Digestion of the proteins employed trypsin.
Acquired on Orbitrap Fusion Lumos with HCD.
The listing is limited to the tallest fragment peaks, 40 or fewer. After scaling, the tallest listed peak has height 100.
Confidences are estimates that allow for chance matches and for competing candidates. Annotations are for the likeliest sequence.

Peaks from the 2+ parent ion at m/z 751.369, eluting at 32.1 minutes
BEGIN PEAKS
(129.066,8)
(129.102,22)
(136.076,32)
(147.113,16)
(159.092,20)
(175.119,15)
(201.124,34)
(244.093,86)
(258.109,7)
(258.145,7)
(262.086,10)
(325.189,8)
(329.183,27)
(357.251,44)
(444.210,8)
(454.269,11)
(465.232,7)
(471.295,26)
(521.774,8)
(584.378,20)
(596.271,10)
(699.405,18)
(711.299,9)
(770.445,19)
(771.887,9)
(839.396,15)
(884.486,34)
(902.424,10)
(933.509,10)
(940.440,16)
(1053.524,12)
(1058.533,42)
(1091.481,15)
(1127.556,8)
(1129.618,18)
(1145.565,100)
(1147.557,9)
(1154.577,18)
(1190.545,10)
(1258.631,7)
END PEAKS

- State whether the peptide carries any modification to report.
  Yes, it has propionamide on C6.

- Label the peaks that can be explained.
  b2 129.066, y1-H2O 129.102, y1 147.113, int. IS 201.124, b3 244.093, int. SC[Propionamide] 262.086, int. INP 325.189, y3 357.251, b5 444.210, y4-NH3 454.269, y4 471.295, y5 584.378, y6 699.405, y7 770.445, y8 884.486, y9 1058.533, y10-H2O 1127.556, y10 1145.565

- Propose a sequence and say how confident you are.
  AGDISC[Propionamide]NADINPLK
Chance of being right: 90%

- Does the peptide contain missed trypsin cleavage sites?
  Count: 0.